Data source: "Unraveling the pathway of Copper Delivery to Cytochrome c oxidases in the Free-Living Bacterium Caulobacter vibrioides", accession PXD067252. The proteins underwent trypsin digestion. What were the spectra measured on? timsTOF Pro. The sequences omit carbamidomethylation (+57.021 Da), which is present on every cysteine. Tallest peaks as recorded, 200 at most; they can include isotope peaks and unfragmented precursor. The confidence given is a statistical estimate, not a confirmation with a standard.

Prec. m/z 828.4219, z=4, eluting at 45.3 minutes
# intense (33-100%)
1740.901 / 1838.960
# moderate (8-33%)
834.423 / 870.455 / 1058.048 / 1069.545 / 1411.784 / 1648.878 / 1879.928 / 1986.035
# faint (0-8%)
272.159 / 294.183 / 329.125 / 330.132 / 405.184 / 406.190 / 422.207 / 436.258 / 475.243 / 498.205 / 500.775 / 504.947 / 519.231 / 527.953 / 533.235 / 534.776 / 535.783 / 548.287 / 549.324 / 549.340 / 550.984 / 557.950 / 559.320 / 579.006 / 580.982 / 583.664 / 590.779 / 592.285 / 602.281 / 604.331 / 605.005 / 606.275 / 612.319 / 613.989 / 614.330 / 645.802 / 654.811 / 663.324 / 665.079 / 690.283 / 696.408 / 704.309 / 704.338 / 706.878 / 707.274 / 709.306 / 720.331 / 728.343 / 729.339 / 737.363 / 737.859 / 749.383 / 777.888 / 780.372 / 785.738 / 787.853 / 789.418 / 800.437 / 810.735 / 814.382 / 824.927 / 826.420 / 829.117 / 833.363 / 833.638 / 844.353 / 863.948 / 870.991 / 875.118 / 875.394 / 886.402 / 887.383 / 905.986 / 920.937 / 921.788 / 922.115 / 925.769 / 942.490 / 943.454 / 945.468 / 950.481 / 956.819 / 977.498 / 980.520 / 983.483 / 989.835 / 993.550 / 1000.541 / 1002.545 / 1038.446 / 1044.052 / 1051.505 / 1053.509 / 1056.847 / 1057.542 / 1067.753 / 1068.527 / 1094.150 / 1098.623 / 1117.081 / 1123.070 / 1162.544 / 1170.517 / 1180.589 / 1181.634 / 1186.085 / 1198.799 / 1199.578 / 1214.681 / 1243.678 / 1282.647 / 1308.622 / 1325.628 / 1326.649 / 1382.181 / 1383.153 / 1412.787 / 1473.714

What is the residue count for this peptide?
Residues: 29.

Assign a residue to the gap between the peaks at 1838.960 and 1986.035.
The gap comes to 147.075. The residue that fits is phenylalanine (F), residue mass 147.068.

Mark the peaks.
[(272.159, "b3+"), (294.183, "y2+"), (436.258, "y4+"), (533.235, "internal-FQEQ"), (534.776, "y9++"), (549.340, "y5+"), (590.779, "y10-NH3++"), (654.811, "y11-NH3++"), (663.324, "y11++"), (696.408, "y6+"), (728.343, "y12-NH3++"), (777.888, "y13-NH3++"), (826.420, "b15-NH3++"), (870.455, "b16++"), (1051.505, "y9-NH3+"), (1057.542, "b19++"), (1068.527, "y9+"), (1098.623, "b10+"), (1186.085, "b21++"), (1308.622, "y11-NH3+"), (1325.628, "y11+"), (1411.784, "b13+"), (1412.787, "b13+ 13C"), (1473.714, "b26++"), (1838.960, "b17+"), (1986.035, "b18+")]

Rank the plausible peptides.
* ISAVKPEHHVIEAPCAVFQEQEDFIAAFK (confident)